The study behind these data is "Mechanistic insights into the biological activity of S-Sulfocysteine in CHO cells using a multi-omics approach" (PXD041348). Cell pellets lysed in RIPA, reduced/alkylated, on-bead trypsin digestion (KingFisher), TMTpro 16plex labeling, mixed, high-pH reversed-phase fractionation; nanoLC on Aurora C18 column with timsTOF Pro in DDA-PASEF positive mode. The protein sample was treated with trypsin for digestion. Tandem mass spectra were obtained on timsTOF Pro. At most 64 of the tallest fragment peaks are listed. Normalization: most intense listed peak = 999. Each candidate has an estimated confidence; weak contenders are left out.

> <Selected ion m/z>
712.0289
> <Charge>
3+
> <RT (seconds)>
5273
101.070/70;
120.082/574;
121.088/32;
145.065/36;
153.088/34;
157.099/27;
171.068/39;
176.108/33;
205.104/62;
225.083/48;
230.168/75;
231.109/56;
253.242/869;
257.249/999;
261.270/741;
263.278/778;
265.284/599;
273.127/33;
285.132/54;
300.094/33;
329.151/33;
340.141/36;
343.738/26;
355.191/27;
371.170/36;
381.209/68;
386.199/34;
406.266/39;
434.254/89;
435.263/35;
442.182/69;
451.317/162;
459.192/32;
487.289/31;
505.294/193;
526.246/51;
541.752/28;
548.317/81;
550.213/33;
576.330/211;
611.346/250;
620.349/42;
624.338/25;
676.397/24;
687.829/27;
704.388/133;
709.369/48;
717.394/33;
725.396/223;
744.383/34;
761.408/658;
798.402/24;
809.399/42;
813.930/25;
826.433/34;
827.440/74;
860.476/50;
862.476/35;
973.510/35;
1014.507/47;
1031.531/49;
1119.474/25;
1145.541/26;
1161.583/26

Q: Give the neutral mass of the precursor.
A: First m/z − 1.00728, then × 3: 2133.065 Da.

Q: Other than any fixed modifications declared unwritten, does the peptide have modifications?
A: Yes; a TMTpro tag on the N-terminus, carbamidomethylation on C13 and a TMTpro tag on K14.

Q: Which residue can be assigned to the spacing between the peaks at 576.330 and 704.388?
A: The observed gap, 128.058, agrees with the residue mass of glutamine (Q), 128.059.

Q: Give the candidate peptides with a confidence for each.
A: [TMTpro]-EAAQGVGDEFTNC[Carbamidomethyl]K[TMTpro]
Certainty: 0.99

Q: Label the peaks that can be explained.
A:
451.317 y1
611.346 y2
725.396 y3
826.433 y4
973.510 y5
434.254 b1
505.294 b2
576.330 b3
704.388 b4
761.408 b5
860.476 b6
1161.583 b9
809.399 y4-NH3
487.289 b2-H2O
744.383 b5-NH3
1014.507 b8-H2O
406.266 a1
676.397 a4
101.070 imm(Q)
120.082 imm(F)

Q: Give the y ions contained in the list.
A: y1, y2, y3, y4 and y5.

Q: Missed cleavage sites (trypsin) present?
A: Missed sites: 0.

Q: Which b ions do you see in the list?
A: b1, b2, b3, b4, b5, b6 and b9.

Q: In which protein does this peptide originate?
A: Sorting nexin-8 (Snx8, A0A8C2QEV8), residues 183 to 196 (other genes whose proteins hold it: 1).